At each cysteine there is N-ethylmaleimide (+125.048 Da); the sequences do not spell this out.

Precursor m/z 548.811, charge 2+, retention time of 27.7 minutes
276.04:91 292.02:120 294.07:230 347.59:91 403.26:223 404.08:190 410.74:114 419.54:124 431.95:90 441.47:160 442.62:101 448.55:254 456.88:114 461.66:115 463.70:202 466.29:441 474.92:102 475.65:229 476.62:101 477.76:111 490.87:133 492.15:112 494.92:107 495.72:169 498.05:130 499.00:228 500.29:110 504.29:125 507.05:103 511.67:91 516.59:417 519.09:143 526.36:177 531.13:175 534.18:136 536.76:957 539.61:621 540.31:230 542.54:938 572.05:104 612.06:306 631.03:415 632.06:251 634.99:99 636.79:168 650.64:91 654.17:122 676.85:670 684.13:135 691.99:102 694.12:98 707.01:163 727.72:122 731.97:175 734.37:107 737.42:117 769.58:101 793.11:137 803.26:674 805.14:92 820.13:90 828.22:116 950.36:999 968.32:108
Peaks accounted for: a2 or y2-H2O (276.04); y2 (294.07); b3 (403.26); y4 (466.29); parent-H2O(2+) (539.61); b5 (631.03); y6 (694.12); b7 (803.26); b8 (950.36)
Rank 1: FRVVETAFK (confident)
Calculated monoisotopic mass: 1095.6077 Da; Bond coverage: 4 of 8; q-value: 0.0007; Precursor neutral mass: 1095.607 Da; Residues whose order the peaks leave open: F1-V3, V4-E5, T6-A7

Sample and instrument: Protease: trypsin. Tandem mass spectra were obtained on Orbitrap Fusion Lumos by means of CID fragmentation. Expect fragment mass errors of up to 0.5 m/z.